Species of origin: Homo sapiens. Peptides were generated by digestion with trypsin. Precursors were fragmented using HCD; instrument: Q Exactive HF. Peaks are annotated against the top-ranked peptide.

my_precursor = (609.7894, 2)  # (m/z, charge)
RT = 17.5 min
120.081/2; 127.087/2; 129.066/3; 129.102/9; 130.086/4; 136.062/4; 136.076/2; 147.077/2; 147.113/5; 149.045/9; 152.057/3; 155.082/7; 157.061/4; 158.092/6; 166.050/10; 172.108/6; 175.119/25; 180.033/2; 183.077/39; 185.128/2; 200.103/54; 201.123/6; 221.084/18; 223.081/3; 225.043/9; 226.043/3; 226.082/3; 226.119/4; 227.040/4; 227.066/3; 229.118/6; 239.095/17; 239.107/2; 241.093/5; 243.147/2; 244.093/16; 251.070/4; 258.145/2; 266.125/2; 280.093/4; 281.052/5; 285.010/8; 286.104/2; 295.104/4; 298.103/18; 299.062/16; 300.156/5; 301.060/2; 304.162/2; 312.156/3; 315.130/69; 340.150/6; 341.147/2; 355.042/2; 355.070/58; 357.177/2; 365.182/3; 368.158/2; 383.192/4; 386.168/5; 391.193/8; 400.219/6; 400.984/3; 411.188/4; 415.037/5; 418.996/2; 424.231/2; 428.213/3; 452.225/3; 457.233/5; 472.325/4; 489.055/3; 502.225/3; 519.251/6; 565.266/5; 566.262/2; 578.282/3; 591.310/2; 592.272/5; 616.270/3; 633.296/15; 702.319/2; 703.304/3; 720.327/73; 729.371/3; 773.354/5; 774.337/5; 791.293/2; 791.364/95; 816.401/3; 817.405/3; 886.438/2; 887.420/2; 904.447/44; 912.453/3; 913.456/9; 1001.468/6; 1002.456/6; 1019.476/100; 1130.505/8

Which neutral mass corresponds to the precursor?
Applying (m/z − 1.00728) × 2 yields 1217.564 Da.

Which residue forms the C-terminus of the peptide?
The residue is arginine (R).

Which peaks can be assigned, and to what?
1019.476 y9
791.364 y7
720.327 y6
315.130 b3
200.103 b2
904.447 y8
183.077 b2-NH3
175.119 y1
298.103 b3-NH3
244.093 internal QD
633.296 y5
391.193 y3
1130.505 y10-NH3
172.108 a2
201.123 internal DL-CO
229.118 internal DL
400.219 a4
1002.456 y9-NH3
158.092 y1-NH3
1001.468 y9-H2O
519.251 y4
300.156 internal DLA
774.337 y7-NH3
565.266 y10-H2O++
773.354 y7-H2O
411.188 b4-NH3
428.213 b4
616.270 y5-NH3
703.304 y6-NH3
502.225 y4-NH3
357.177 internal QDL
304.162 y2
185.128 internal LA
886.438 y8-H2O
702.319 y6-H2O
887.420 y8-NH3

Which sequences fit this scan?
#1 AQDLASNQSER, confident

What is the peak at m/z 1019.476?
The peak at m/z 1019.476 comes from y9, that is, the last 9 residues (DLASNQSER), charge 1+.

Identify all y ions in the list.
y1, y2, y3, y4, y5, y6, y7, y8 and y9.

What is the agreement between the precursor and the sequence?
With a calculated m/z of 609.7891, the error comes to +0.5 ppm.